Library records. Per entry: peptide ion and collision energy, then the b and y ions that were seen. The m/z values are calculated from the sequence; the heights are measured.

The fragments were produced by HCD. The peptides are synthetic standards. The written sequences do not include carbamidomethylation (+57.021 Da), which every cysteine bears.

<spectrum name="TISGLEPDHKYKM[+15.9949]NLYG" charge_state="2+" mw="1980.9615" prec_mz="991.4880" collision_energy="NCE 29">
<mzs>215.14 359.19 601.32 691.33 815.90 840.91 872.44 884.42 953.97 1078.55 1169.58 1381.66</mzs>
<intensities>36 25 21 31 32 26 100 38 63 22 36 75</intensities>
<assignment>"b2" "b4" "b6" "y11++" "b14++" "y14++" "b15++" "y15++" "b16++" "b10" "y9" "y11"</assignment>
</spectrum>

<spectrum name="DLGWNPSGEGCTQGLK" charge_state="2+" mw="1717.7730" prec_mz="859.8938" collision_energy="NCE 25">
<mzs>147.11 229.12 260.20 286.14 317.22 472.22 518.74 546.32 567.27 586.26 624.29 683.31 706.36 717.33 745.84 763.38 770.35 802.38 827.37 892.42 949.44 956.41 1036.47 1133.53 1173.46 1247.57</mzs>
<intensities>5 6 1 14 8 22 1 4 21 38 24 2 2 7 12 17 3 1 1 5 13 3 9 100 1 27</intensities>
<assignment>"y1" "b2" "y2" "b3" "y3" "b4" "y10++" "y5" "y11++" "b5" "y12++" "b6" "y6" "y13++" "y14++" "y7" "b7" "y15++" "b8" "y8" "y9" "b9" "y10" "y11" "b11" "y12"</assignment>
</spectrum>

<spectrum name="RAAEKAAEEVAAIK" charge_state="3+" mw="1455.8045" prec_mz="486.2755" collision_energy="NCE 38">
<mzs>147.11 228.15 251.17 260.20 278.66 299.18 314.18 331.23 349.70 402.27 414.22 428.23 478.74 501.34 528.28 556.32 563.80 627.36 630.38 698.39 759.42 827.44 830.46 901.50 956.48 1055.55 1126.59 1197.62</mzs>
<intensities>100 6 1 36 7 37 64 30 24 36 14 98 34 19 24 52 17 19 20 13 17 6 16 6 6 1 1 5</intensities>
<assignment>"y1" "b2" "y5++" "y2" "b5++" "b3" "b6++" "y3" "b7++" "y4" "b8++" "b4" "b9++" "y5" "b10++" "b5" "b11++" "b6" "y6" "b7" "y7" "b8" "y8" "y9" "b9" "b10" "b11" "b12"</assignment>
</spectrum>